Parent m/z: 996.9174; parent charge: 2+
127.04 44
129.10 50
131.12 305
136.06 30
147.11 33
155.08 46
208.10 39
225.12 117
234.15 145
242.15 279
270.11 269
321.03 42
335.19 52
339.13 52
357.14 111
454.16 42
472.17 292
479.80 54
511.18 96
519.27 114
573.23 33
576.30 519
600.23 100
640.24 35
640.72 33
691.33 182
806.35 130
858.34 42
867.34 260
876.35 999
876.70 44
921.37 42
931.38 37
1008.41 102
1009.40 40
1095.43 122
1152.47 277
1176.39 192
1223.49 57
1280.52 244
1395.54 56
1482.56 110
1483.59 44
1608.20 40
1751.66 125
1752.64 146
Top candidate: IQPGDSDGAGSSDDDGPSTSK
Reliability: 0.99
Modified residues: none; Theoretical neutral mass: 1991.8192 Da; Precursor mass error: +0.5 ppm; Intensity explained: 77%; Bond coverage: 16 of 20; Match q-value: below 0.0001; Protein: Nucleolar GTP-binding protein 2 (Ns2, Q7JXU4); Location: 612-632; Organism: Drosophila melanogaster
Ions assigned: y1-H2O = 129.10; y1 = 147.11; internal-PG = 155.08; b2-NH3 = 225.12; y2 = 234.15; b2 = 242.15; internal-PGD = 270.11; y3 = 335.19; internal-PGDS = 357.14; internal-PGDSD = 472.17; y5 = 519.27; y6 = 576.30; y7 = 691.33; y8 = 806.35; y19-H2O++ = 867.34; y19++ = 876.35; y9 = 921.37; y20-H2O++ = 931.38; y10 = 1008.41; y11 = 1095.43; y12 = 1152.47; y13 = 1223.49; y14 = 1280.52; y15 = 1395.54; y16 = 1482.56; y19 = 1751.66

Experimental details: Sample organism: Drosophila melanogaster. Digest: trypsin. Which instrument and fragmentation? Q Exactive and HCD.